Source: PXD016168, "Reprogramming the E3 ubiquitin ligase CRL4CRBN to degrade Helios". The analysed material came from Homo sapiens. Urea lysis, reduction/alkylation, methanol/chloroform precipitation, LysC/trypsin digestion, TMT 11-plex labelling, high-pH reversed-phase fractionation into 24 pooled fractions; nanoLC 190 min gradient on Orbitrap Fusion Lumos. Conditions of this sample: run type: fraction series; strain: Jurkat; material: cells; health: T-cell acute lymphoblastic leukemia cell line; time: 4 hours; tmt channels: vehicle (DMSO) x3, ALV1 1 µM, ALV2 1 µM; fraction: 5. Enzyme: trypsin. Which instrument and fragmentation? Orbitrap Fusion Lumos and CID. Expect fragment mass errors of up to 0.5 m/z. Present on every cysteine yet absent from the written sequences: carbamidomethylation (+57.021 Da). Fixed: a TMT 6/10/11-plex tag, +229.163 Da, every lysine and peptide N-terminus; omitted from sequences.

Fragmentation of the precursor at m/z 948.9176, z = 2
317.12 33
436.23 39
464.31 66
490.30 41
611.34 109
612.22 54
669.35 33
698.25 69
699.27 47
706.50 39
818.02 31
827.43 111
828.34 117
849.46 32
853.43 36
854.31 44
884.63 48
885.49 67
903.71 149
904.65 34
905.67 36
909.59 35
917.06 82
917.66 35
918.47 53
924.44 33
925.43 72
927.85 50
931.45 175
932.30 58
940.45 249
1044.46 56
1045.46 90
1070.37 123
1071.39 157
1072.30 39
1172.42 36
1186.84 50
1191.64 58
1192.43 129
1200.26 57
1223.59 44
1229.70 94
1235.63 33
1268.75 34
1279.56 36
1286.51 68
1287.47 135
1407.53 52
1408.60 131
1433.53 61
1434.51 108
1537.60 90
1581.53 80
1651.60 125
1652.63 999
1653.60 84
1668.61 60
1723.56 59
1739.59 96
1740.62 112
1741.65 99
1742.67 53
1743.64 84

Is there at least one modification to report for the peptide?
No, none to report.

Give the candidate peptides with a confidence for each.
SFFSEGCFSEEDAR
Reliability: near certain
Runners-up: none close

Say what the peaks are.
317.12,b1
436.23,a2
464.31,b2
490.30,y4
611.34,b3
612.22,b3+i
698.25,b4
706.50,y6
827.43,b5
853.43,y7
884.63,b6
1044.46,b7
1070.37,y9
1191.64,b8
1286.51,y11
1407.53,b10
1433.53,y12
1651.60,b12

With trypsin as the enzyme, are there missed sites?
None.

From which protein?
SH3 domain and tetratricopeptide repeat-containing protein 1 (SH3TC1, Q8TE82), residues 384 to 397.